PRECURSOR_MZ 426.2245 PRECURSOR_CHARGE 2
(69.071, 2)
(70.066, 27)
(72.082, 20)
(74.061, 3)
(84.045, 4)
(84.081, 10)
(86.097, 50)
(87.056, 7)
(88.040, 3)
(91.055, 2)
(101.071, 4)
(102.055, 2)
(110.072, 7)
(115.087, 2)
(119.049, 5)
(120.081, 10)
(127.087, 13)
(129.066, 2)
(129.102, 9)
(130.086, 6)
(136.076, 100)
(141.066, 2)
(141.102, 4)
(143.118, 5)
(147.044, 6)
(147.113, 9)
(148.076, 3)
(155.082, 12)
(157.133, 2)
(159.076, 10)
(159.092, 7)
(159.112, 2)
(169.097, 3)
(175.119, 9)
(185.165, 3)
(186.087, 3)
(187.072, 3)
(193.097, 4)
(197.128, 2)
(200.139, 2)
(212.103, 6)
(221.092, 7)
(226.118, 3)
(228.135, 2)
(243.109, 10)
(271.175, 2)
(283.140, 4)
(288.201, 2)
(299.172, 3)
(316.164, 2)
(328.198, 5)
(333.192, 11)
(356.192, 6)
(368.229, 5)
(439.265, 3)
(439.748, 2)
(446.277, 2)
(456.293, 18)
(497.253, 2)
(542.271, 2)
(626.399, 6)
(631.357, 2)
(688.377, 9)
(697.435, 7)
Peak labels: 136.076 is immonium Y; 86.097 is immonium L/I; 333.192 is y2+; 243.109 is GAN internal; 84.081 is immonium K-NH3; 688.377 is y6+; 129.102 is y1-H2O+; 147.113 is y1+; 87.056 is immonium N; 221.092 is b2+; 159.092 is immonium W; 130.086 is y1-NH3+; 356.192 is GANL internal; 101.071 is GA-CO internal; 193.097 is a2+; 186.087 is AN internal; 299.172 is ANL internal; 446.277 is y3+; 631.357 is y5+; 200.139 is NL-CO internal; 129.066 is GA internal; 316.164 is y2-NH3+; 228.135 is NL internal
Candidates, best first:
- YGANLWK (99%)
Mods: none; Share of listed intensity explained: 53%; Backbone bonds with an ion: 5 of 6; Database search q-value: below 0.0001; Taxon: Phaeodactylum tricornutum; Measured neutral mass: 850.434 Da; Stretches of unproven order: A3-N4
Probable second peptide in the scan: GPAGIPALR/2 at m/z 426.26, with 155.082 is b2+; 175.119 is y1+; 226.118 is b3+; 283.140 is b4+; 288.201 is y2+; 456.293 is y4+; 626.399 is y6+; 697.435 is y7+

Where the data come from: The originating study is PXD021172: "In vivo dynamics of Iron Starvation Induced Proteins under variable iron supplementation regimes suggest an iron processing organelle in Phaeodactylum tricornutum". Organism of origin: Phaeodactylum tricornutum. Recorded for this sample: material: cells. Enzyme: trypsin. The experiment used Q Exactive Plus as its mass spectrometer.